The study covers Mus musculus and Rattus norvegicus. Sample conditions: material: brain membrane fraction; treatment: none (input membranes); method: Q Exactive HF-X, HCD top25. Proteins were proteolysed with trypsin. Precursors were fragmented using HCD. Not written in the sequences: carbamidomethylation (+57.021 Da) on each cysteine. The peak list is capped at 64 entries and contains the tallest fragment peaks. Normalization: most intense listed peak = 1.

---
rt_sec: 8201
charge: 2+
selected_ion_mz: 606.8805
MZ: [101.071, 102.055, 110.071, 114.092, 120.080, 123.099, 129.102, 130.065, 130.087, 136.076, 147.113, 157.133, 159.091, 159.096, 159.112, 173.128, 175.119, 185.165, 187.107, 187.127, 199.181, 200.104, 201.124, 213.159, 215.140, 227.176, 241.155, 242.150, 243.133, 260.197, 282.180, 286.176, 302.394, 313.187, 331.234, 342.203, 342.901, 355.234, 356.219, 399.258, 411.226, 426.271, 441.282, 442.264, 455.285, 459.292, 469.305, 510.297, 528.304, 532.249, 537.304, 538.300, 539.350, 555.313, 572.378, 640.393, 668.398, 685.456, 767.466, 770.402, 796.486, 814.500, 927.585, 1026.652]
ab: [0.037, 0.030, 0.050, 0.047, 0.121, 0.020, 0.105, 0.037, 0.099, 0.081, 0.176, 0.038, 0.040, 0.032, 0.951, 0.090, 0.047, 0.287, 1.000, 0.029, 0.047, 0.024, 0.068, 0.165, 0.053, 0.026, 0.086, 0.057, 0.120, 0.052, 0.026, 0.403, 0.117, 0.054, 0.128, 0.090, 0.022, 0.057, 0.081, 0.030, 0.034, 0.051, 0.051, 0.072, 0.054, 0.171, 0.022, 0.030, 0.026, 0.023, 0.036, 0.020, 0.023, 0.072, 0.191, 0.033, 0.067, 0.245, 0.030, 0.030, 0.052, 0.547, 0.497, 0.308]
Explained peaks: 147.11 = y(1) +K; 260.20 = y(2) +L; 331.23 = y(3) +A; 459.29 = y(4) +Q; 572.38 = y(5) +L; 685.46 = y(6) +L; 814.50 = y(7) +E; 927.59 = y(8) +L; 1026.65 = y(9) +V; 187.11 = b(2) +SV; 286.18 = b(3) +V; 399.26 = b(4) +L; 528.30 = b(5) +E; 129.10 = y(1)-H2O; 130.09 = y(1)-NH3; 441.28 = y(4)-H2O; 442.26 = y(4)-NH3; 796.49 = y(7)-H2O; 455.29 = y(8)-H2O^2; 510.30 = b(5)-H2O; 159.11 = a(2); 185.17 = internal VL-CO; 199.18 = internal LL-CO; 200.10 = internal QA; 213.16 = internal VL; 215.14 = internal LE-CO; 227.18 = internal LL; 242.15 = internal LQ; 243.13 = internal LE; 313.19 = internal LQA; 342.20 = internal VLE; 355.23 = internal LLQ; 356.22 = internal LEL; 426.27 = internal LLQA; 469.31 = internal LELL; 101.07 = Q immonium; 102.06 = E immonium
Best match: SVVLELLQALK 0.99
Modifications: none | Chemical formula: C56H101N13O16 | Error: -2.0 ppm | Explained intensity: 83% | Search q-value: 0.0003 | Residues whose order the peaks leave open: S1-V2